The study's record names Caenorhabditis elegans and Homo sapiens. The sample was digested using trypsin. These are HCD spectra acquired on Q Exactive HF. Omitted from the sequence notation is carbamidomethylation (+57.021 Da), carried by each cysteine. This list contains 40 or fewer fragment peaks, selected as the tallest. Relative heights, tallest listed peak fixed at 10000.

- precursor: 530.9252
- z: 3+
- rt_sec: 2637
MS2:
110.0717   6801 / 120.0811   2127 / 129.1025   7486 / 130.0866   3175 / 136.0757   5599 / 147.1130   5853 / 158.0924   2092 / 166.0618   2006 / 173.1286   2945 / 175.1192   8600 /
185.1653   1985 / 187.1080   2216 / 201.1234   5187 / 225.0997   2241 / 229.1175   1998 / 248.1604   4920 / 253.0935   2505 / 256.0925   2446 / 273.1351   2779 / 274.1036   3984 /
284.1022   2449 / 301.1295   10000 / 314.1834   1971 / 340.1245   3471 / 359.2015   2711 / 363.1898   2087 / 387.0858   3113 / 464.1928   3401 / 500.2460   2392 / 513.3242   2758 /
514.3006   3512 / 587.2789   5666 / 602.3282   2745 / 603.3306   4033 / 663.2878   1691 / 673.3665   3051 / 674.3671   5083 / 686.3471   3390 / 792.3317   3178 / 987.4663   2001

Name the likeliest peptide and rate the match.
YHYAQELVSHDTK [0.99]

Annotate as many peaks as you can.
147.1130 y(1) | 248.1604 y(2) | 363.1898 y(3) | 500.2460 y(4) | 587.2789 y(5) | 686.3471 y(6) | 301.1295 b(2) | 464.1928 b(3) | 663.2878 b(5) | 792.3317 b(6) | 129.1025 y(1)-H2O | 130.0866 y(1)-NH3 | 987.4663 b(8)-NH3 | 273.1351 a(2) | 187.1080 int(VS) | 225.0997 int(SH) | 253.0935 int(HD) | 340.1245 int(SHD) | 110.0717 imm(H) | 136.0757 imm(Y)

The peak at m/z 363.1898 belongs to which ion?
m/z 363.1898 is due to y(3), that is, the last 3 residues (DTK), charge 1+.

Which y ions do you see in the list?
y1, y2, y3, y4, y5 and y6.

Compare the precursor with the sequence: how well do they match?
The calculated m/z is 530.9231, so the error is +4.0 ppm.